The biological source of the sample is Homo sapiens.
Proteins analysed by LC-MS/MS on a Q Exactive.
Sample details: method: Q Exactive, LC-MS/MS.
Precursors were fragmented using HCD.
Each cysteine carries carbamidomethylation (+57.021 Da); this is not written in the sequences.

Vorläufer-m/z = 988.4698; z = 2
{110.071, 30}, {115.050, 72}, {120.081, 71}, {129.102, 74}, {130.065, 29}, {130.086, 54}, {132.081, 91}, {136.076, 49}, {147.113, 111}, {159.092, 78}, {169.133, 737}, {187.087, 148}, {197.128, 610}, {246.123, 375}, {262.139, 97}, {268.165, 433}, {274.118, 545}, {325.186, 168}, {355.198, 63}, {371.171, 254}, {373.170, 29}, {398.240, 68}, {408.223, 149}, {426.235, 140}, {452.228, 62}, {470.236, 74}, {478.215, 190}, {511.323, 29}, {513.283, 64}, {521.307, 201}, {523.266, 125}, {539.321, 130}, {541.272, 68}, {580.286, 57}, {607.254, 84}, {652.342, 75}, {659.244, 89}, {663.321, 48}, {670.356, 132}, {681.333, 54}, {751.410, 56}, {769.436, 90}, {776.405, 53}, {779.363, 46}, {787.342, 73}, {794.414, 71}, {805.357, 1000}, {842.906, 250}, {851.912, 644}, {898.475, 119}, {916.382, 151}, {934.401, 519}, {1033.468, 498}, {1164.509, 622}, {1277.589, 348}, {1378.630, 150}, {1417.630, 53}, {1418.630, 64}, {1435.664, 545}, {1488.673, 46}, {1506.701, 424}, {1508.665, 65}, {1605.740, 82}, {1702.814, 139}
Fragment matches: 147.113 [y1+], 262.139 [y2+], 478.215 [y4+], 607.254 [y5+], 805.357 [y7+], 934.401 [y8+], 1033.468 [y9+], 1164.509 [y10+], 1277.589 [y11+], 1378.630 [y12+], 1435.664 [y13+], 1506.701 [y14+], 1702.814 [y16+], 851.912 [y16++], 274.118 [b2+], 371.171 [b3+], 470.236 [b4+], 541.272 [b5+], 129.102 [y1-H2O+], 130.086 [y1-NH3+], 373.170 [y3-H2O+], 787.342 [y7-H2O+], 916.382 [y8-H2O+], 1417.630 [y13-H2O+], 1418.630 [y13-NH3+], 1488.673 [y14-H2O+], 842.906 [y16-H2O++], 452.228 [b4-H2O+], 523.266 [b5-H2O+], 580.286 [b6-H2O+], 681.333 [b7-H2O+], 794.414 [b8-H2O+], 246.123 [a2+], 513.283 [a5+], 169.133 [int PV-CO], 197.128 [int PV], 268.165 [int PVA], 325.186 [int PVAG], 426.235 [int PVAGT], 539.321 [int PVAGTL], 159.092 [Imm-W]
Interpretation: SWPVAGTLMVEPTESEDK
Match confidence: almost certain, 99%
Alternatives: none
Modifications: none | Elemental formula: C86H134N20O31S | Theoretical neutral mass: 1974.9245 Da | Precursor error: +0.3 ppm | Cleavages seen: 14 of 17 | Protein match: Glycine dehydrogenase (decarboxylating), mitochondrial (GLDC, P23378) | Position in protein: 896-913 | Protein's organism: Homo sapiens | Precursor neutral mass: 1974.925 Da | Order not shown by the fragments: S1-W2, P12-T13, S15-E16